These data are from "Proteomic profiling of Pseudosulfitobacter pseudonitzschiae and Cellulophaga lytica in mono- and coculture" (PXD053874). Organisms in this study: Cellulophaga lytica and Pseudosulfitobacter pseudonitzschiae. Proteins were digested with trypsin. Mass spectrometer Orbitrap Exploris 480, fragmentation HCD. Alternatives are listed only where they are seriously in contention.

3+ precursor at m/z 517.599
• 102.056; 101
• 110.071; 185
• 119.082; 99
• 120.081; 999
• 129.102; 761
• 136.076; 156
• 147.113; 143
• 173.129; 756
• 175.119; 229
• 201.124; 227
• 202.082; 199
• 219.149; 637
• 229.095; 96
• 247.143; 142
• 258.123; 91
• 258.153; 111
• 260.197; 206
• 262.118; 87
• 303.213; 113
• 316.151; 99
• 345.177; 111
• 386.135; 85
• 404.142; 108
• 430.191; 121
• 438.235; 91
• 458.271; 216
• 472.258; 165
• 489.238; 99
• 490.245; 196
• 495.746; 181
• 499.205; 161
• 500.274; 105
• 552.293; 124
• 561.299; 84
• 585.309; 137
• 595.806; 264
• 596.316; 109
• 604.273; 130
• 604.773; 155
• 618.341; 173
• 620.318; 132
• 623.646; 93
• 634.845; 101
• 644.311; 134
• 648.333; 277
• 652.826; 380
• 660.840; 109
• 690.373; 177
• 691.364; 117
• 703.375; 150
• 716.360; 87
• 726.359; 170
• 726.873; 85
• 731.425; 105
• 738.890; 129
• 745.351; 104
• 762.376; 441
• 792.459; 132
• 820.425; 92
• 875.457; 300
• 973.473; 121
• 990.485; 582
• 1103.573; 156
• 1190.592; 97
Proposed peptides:
#1 VFNSLDLNSEEKR (secure, 99%)
Chemical formula: C66H107N19O24; Theoretical neutral mass: 1549.7736 Da; Matched intensity: 58%; Organism: Cellulophaga lytica; Observed mass: 1549.775 Da
Interpreted peaks:
102.056: immonium E
120.081: immonium F
173.129: internal SL-28
175.119: y1
201.124: internal SL
202.082: internal NS
219.149: a2
247.143: b2
262.118: internal FN
303.213: y2
316.151: y5-17^2
430.191: internal NSLD
438.235: y7^2
495.746: y8^2
552.293: y9^2
561.299: b5
595.806: y10^2
644.311: y11-17^2
648.333: y5
652.826: y11^2
726.359: y12^2
745.351: y6-17
762.376: y6
875.457: y7
973.473: b9-17
990.485: b9
1103.573: y9
1190.592: y10